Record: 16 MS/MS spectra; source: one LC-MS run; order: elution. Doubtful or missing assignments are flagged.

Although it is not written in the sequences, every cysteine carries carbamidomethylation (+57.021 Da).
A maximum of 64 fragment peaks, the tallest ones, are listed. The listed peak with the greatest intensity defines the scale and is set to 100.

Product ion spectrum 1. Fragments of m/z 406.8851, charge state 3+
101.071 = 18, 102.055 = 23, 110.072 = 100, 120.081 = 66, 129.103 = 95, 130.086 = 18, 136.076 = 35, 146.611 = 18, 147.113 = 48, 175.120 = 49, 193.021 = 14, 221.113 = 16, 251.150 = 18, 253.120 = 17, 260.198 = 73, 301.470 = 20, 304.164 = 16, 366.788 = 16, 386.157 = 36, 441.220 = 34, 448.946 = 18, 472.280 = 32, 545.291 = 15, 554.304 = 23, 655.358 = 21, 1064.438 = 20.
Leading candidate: KMKYNIHER
Posterior probability: 85%
Lower-ranked matches: anything else (15%)
Elemental formula: C53H87N17O14S; Precursor neutral mass: 1217.633 Da; Order taken from the database: K1-N5
Peaks accounted for: {"y1": 175.120, "y2": 304.164, "y3": 441.220, "y3^2+": 221.113, "y4": 554.304, "imm. E": 102.055, "imm. H": 110.072, "imm. Y": 136.076}

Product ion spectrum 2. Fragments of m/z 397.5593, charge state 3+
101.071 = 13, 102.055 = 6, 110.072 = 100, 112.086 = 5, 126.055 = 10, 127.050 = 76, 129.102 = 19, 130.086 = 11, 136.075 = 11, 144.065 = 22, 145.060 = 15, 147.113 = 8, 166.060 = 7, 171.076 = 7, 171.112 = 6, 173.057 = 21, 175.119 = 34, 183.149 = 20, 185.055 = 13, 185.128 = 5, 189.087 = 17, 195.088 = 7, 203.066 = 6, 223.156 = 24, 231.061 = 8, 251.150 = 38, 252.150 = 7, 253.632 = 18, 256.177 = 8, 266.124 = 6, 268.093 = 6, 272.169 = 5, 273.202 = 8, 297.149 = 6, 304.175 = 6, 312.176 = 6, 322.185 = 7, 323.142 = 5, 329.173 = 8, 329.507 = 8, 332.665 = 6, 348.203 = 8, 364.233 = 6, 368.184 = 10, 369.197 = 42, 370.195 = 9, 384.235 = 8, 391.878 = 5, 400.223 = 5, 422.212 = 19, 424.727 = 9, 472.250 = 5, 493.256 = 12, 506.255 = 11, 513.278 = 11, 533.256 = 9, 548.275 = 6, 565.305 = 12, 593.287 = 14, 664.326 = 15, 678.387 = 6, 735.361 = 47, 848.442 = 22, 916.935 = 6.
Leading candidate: RVQELDRFK
Posterior probability: 85%
Lower-ranked matches: anything else (15%)
Elemental formula: C52H87N17O15; Precursor neutral mass: 1189.656 Da; Order taken from the database: R1-V2, D6-F8
Peaks accounted for: {"y1": 147.113, "y4": 565.305, "y5": 678.387, "b2": 256.177, "b3": 384.235, "b4": 513.278, "y1-18": 129.102, "y1-17": 130.086, "y4-17": 548.275, "p-17^3+": 391.878, "imm. Q": 101.071, "imm. E": 102.055, "imm. R-17": 112.086}

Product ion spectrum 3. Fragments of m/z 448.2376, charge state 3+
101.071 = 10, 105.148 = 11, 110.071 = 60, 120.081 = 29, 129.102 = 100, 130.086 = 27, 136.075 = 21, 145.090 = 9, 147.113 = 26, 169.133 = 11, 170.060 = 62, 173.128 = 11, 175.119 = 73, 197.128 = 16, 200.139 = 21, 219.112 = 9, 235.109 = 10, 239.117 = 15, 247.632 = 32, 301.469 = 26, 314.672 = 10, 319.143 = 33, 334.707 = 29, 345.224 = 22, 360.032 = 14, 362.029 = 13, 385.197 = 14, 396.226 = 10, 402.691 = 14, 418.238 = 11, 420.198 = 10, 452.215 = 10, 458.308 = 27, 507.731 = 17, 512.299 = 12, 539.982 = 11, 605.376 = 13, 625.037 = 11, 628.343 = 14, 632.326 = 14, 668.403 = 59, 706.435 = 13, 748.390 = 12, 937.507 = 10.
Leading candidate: NRNHDTFLAVR
Posterior probability: 95%
Elemental formula: C57H91N21O17; Precursor neutral mass: 1341.691 Da; Order taken from the database: N1-N3, H4-D5, A9-V10
Peaks accounted for: {"y1": 175.119, "y3": 345.224, "y4": 458.308, "y5": 605.376, "b3": 385.197, "b5^2+": 319.143, "imm. H": 110.071, "imm. F": 120.081}

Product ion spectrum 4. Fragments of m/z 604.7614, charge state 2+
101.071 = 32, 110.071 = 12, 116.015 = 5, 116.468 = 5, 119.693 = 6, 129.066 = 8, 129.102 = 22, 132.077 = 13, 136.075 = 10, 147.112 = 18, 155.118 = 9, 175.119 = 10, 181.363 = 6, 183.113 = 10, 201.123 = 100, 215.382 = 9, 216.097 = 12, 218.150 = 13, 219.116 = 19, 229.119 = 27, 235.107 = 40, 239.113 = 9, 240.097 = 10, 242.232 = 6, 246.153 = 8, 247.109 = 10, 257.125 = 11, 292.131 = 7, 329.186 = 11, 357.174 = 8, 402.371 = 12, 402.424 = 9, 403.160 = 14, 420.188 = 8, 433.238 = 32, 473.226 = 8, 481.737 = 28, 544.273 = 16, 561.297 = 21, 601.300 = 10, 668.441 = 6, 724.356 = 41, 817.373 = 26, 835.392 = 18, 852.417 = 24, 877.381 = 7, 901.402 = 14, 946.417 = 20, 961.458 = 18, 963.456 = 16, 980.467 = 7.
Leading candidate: DFESEGSQGPR
Posterior probability: 85%
Lower-ranked matches: anything else (15%)
Elemental formula: C49H73N15O21; Precursor neutral mass: 1207.508 Da; Order taken from the database: D1-F2, S4-E5, S7-Q8, G9-P10
Peaks accounted for: {"y1": 175.119, "y3": 329.186, "y5": 544.273, "y6": 601.300, "y8": 817.373, "y9": 946.417, "a2": 235.107, "imm. Q": 101.071}
Looks chimeric with: DLQQYQSQAK/2 at m/z 604.80, with y1 147.112, y2 218.150, b2 229.119, b3 357.174, y4 433.238, y5 561.297, y6 724.356, y7 852.417, y8 980.467

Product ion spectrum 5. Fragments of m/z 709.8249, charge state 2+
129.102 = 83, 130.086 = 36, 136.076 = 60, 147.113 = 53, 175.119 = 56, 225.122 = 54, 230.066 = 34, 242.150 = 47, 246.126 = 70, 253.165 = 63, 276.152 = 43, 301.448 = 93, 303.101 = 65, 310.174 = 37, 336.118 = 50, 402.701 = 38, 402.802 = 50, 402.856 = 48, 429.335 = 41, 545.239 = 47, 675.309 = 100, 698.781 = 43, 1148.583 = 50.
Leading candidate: no confident match
Precursor neutral mass: 1417.635 Da

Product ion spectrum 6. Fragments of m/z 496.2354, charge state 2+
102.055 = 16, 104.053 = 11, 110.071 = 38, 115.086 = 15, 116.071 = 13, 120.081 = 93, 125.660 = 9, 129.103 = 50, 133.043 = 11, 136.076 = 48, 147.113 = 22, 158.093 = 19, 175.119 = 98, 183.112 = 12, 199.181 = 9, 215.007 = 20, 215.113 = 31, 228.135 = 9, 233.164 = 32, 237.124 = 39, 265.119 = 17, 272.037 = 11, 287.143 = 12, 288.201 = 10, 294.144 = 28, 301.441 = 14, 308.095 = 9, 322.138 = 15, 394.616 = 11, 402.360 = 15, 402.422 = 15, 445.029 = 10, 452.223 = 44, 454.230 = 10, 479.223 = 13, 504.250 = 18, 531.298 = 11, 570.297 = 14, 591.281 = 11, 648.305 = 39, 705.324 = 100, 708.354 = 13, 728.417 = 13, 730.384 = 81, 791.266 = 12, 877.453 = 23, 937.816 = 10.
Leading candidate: [+42.0106]-MLGGSGSQGR
Posterior probability: 85%
Lower-ranked matches: anything else (15%)
Elemental formula: C38H66N14O15S; Precursor neutral mass: 990.456 Da; Order taken from the database: M1-L2, G6-G9
Peaks accounted for: {"y1": 175.119, "y5": 504.250, "y6": 591.281, "y7": 648.305, "y8": 705.324, "b2": 287.143, "y1-17": 158.093, "y2-17": 215.113, "internal LGG": 228.135, "imm. M": 104.053}

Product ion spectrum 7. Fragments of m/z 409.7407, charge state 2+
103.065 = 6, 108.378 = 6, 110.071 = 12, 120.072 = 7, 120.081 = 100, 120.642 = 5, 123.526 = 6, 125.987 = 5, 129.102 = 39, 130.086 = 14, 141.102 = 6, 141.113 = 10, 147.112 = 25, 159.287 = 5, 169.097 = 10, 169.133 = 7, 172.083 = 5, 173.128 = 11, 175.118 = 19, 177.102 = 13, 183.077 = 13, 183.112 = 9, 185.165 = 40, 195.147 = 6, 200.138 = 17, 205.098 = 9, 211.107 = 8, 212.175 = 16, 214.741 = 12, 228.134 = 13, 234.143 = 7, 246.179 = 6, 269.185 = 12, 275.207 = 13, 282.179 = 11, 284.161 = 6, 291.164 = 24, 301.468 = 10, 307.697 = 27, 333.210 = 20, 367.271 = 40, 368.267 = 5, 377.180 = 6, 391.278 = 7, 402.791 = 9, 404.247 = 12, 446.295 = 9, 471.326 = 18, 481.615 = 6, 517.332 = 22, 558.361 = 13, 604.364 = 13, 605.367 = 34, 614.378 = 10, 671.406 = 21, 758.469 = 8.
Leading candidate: no confident match
Precursor neutral mass: 817.467 Da

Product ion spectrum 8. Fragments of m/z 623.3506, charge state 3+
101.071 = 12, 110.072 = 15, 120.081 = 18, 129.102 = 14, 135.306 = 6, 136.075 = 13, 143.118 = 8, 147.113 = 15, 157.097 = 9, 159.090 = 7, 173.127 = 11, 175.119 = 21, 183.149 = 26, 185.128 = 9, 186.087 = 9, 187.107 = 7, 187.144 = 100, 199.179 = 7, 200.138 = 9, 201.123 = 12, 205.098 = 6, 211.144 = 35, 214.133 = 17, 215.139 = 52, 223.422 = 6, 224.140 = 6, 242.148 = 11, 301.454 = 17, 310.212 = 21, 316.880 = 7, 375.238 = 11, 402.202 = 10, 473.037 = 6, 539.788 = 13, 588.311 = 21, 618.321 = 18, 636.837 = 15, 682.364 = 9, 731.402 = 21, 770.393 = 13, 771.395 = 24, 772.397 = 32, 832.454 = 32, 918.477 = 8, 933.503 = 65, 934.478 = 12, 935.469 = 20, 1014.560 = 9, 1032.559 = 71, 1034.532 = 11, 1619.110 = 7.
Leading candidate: GLIAQLPPPAIDHEQLR
Posterior probability: 85%
Lower-ranked matches: anything else (15%)
Elemental formula: C84H138N24O24; Precursor neutral mass: 1867.030 Da; Order taken from the database: G1-L6, P9-D12, H13-L16
Peaks accounted for: {"y1": 175.119, "y5": 682.364, "y9^2+": 539.788, "y10^2+": 588.311, "y11^2+": 636.837, "a2": 143.118, "imm. Q": 101.071, "imm. H": 110.072}
Looks chimeric with: TIVTTLQDSIR/2 at m/z 623.86, with b2 215.139, y5 618.321, y6 731.402, y7 832.454, y8 933.503

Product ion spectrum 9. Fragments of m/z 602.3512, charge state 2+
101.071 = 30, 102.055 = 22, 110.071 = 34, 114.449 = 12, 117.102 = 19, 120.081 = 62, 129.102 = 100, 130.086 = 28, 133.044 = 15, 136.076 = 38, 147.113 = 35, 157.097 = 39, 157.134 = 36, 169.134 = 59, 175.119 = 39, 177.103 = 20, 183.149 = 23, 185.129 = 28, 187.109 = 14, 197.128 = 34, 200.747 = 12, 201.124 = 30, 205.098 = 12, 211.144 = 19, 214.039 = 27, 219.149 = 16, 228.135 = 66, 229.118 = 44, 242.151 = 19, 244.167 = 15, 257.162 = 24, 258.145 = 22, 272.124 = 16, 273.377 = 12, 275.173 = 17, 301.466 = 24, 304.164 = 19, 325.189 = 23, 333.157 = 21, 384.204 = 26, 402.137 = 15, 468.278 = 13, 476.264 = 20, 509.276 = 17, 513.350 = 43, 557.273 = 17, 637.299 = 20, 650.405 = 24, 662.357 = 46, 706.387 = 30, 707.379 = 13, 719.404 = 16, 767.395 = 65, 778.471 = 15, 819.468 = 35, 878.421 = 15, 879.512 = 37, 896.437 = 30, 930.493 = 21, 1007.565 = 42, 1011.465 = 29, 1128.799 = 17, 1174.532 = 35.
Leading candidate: no peptide assigned
Precursor neutral mass: 1202.688 Da

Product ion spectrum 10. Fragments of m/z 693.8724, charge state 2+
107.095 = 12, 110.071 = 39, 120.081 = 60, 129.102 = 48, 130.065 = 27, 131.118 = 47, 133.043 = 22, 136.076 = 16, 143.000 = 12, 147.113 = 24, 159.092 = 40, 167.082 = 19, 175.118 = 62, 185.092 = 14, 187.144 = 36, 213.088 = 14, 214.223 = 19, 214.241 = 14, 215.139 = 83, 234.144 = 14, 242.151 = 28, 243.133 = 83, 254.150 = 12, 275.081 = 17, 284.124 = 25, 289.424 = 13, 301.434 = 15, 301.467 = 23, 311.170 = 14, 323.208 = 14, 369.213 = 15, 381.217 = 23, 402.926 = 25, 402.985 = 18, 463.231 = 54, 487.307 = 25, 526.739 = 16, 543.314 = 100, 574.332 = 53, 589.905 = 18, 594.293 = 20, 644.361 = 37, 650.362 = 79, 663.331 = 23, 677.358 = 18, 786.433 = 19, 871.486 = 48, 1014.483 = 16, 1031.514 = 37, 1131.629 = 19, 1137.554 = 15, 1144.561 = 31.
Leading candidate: LEICNLTPDALK
Posterior probability: 90%
Elemental formula: C60H103N15O20S; Precursor neutral mass: 1385.730 Da; Order taken from the database: L1-E2, N5-L6, P8-L11
Peaks accounted for: {"y1": 147.113, "y5": 543.314, "y6": 644.361, "y8": 871.486, "y9": 1031.514, "b2": 243.133, "y1-18": 129.102, "y9-17": 1014.483, "a2": 215.139, "internal PDA": 284.124, "imm. C(cam)": 133.043}

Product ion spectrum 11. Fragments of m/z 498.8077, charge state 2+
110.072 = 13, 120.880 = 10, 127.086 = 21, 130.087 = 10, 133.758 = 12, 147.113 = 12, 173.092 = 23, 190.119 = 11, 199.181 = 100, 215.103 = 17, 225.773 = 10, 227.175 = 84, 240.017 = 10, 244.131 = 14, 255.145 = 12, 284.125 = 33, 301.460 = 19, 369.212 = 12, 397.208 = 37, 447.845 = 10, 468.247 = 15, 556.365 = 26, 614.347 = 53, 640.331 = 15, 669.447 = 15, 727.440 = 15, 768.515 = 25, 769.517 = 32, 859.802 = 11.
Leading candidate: no reliable match
Precursor neutral mass: 995.601 Da

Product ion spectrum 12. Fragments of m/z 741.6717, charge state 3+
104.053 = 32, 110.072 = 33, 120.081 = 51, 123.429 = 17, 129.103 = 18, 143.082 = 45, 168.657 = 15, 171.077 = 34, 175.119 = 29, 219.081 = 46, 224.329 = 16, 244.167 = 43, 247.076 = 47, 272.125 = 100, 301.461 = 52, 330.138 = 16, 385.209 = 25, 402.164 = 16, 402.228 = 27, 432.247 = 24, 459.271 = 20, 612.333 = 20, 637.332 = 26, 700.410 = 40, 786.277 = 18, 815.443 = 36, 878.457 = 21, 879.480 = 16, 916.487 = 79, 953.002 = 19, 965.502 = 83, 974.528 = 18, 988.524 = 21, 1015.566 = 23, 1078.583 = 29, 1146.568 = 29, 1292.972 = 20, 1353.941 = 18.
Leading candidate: unknown
Precursor neutral mass: 2221.993 Da

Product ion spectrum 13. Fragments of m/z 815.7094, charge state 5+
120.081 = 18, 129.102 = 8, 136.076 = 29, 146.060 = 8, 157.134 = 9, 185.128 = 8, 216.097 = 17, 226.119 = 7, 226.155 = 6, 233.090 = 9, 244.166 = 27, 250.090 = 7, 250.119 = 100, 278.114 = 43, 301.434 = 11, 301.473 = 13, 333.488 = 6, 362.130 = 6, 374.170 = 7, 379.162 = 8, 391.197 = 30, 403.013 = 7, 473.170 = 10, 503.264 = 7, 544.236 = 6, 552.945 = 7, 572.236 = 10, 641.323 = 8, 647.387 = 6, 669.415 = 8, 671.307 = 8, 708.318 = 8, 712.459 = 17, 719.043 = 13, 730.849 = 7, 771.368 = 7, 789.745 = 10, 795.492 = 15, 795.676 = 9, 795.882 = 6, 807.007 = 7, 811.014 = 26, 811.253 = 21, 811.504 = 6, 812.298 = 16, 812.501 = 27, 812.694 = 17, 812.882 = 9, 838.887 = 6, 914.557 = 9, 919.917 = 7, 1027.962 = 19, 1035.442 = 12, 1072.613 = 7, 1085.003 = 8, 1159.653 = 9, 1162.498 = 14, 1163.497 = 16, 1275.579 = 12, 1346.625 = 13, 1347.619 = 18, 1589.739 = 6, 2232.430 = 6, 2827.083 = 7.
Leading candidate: no peptide assigned
Precursor neutral mass: 4073.511 Da

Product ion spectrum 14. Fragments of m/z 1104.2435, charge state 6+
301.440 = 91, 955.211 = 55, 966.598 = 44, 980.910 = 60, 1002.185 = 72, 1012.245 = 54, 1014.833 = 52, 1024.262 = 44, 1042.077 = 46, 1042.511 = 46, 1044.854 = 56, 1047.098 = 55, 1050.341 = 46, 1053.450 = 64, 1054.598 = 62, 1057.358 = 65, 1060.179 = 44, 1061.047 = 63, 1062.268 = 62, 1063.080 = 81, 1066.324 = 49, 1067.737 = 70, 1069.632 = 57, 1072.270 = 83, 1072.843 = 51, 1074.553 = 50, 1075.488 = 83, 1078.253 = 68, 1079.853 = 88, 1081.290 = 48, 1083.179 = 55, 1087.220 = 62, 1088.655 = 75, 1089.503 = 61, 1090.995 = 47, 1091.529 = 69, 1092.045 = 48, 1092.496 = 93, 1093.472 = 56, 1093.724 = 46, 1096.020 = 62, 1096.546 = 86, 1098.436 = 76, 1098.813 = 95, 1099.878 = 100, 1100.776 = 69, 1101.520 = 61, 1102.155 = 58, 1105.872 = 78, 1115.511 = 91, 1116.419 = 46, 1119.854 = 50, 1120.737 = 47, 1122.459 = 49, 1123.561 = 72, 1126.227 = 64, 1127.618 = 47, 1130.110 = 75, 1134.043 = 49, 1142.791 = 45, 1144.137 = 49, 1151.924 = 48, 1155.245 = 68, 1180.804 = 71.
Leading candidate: no peptide assigned
Precursor neutral mass: 6619.417 Da

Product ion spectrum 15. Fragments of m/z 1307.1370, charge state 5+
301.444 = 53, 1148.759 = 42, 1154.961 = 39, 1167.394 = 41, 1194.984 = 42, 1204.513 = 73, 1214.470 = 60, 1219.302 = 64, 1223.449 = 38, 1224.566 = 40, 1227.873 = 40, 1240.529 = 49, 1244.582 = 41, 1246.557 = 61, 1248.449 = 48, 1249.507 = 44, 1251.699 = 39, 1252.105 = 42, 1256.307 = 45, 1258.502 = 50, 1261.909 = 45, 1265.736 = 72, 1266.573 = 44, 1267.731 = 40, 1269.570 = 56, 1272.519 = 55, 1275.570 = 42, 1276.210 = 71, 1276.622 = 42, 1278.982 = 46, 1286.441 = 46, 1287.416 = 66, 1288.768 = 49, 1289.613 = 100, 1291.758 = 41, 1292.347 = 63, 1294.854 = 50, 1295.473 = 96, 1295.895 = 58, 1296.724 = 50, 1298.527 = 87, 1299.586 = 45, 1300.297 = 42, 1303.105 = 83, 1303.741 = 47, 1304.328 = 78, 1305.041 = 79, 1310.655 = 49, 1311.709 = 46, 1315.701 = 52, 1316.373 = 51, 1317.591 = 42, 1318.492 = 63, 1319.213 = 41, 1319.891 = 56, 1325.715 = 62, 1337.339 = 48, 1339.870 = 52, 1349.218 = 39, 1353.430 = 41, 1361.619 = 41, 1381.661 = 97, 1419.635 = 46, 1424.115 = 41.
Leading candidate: no confident match
Precursor neutral mass: 6530.649 Da

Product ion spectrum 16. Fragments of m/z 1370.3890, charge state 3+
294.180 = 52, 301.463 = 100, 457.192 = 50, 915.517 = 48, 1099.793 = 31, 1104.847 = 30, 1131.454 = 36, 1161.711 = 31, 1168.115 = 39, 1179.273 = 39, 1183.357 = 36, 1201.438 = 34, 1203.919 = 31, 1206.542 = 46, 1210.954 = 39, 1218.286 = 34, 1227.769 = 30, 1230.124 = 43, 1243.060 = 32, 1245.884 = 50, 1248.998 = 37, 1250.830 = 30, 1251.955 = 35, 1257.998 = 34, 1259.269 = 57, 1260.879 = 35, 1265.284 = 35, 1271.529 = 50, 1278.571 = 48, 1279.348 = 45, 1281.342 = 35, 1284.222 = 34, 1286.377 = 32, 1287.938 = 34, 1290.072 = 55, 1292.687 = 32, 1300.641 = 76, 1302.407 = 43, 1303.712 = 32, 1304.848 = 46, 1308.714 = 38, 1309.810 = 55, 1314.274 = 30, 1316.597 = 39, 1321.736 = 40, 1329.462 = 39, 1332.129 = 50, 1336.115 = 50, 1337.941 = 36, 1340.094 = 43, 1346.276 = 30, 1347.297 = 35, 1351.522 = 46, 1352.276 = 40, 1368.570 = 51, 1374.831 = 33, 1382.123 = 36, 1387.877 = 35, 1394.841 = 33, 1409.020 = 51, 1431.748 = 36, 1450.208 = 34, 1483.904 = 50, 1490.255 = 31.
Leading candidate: no reliable match
Precursor neutral mass: 4108.145 Da

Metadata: Sampled organism(s): Sus scrofa domesticus. Proteins were proteolysed with trypsin. Tandem mass spectra were obtained on Q Exactive HF by means of HCD fragmentation.